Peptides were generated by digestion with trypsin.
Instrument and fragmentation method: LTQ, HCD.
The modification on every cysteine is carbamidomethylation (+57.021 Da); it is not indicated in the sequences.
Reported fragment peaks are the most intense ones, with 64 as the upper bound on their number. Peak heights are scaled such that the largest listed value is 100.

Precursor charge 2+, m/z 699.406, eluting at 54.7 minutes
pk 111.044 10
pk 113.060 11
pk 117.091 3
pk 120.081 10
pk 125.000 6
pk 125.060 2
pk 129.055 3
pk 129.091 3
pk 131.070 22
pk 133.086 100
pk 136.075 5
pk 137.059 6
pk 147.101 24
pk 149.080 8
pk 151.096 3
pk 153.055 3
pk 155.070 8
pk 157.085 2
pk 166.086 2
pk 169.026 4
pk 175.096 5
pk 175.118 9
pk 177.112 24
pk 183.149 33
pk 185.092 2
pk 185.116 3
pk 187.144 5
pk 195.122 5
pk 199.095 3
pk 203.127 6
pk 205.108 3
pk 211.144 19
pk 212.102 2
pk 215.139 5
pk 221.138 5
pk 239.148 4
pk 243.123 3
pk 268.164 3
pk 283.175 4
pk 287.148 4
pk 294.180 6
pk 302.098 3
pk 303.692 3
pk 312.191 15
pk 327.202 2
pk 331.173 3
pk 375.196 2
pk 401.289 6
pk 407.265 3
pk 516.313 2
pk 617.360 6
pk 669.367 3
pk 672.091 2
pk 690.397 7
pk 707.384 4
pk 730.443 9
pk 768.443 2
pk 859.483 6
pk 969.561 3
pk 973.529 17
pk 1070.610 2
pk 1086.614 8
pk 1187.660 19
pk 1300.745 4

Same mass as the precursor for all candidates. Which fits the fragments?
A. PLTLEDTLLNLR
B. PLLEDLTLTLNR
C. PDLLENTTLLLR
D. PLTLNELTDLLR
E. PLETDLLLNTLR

D. The b and y ion matches total 7 for A, 4 for B, 3 for C, 12 for D and 4 for E.

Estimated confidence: 99%
Peak assignments:
- 175.118: y1
- 183.149: a2
- 211.144: b2
- 294.180: b3-H2O
- 312.191: b3
- 401.289: y3
- 407.265: b4-H2O
- 516.313: y4
- 617.360: y5
- 690.397: p-H2O++
- 730.443: y6
- 859.483: y7
- 973.529: y8
- 1086.614: y9
- 1187.660: y10
- 1300.745: y11